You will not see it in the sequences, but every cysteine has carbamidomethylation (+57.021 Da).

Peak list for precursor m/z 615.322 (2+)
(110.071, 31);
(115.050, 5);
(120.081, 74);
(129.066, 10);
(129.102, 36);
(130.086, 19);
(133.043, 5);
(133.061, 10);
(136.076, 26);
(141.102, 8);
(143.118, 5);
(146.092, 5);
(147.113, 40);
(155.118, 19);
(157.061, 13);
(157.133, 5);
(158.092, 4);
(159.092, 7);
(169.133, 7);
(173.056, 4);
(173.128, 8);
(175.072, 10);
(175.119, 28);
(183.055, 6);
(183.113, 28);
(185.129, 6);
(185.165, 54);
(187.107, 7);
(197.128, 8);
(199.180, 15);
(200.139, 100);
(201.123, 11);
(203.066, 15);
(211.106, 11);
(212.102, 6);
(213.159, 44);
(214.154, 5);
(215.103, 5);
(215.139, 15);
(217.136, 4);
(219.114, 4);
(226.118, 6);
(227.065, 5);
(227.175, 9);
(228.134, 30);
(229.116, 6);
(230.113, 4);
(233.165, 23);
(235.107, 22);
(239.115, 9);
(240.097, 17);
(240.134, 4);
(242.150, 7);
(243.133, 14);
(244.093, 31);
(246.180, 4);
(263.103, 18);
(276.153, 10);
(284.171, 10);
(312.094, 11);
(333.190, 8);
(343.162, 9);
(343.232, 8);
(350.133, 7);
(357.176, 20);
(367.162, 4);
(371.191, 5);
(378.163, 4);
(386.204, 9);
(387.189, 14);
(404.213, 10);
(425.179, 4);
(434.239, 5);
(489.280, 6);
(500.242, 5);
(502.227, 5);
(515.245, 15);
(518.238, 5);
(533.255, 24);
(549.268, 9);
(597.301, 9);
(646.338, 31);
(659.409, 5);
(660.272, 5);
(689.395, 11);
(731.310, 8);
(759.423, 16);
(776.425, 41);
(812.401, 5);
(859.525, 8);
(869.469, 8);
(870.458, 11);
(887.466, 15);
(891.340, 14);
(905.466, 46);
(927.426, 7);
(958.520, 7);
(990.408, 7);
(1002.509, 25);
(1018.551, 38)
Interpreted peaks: y(1)-H2O 129.102, y(1)-NH3 130.086, y(1) 147.113, a(2) 200.139, b(2)-NH3 211.106, b(2) 228.134, y(2) 276.153, b(3) 343.162, int. LDQ 357.176, int. IEQ 371.191, y(3)-H2O 386.204, y(3)-NH3 387.189, y(3) 404.213, y(4)-H2O 515.245, y(4) 533.255, y(5) 646.338, y(6) 759.423, y(7)-H2O 869.469, y(7)-NH3 870.458, y(8) 1002.509
Best match: NLDQLIEQEK
Estimated confidence: 50%
Also possible: NLDQLLEQEK, 45%
The sequence fits with Ile and with Leu.
Precursor neutral mass: 1228.629 Da

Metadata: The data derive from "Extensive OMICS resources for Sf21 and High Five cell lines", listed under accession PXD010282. Species listed for the study: Spodoptera frugiperda and Trichoplusia ni. Sample conditions: strain: Sf21; material: cells; extract: tryptic peptides, high pH reversed-phase prefractionated; method: MaxQuant Andromeda peak list, HCD FTMS. enzyme=trypsin. Multiply charged fragments may be listed at their singly charged m/z, since the data were charge-deconvoluted.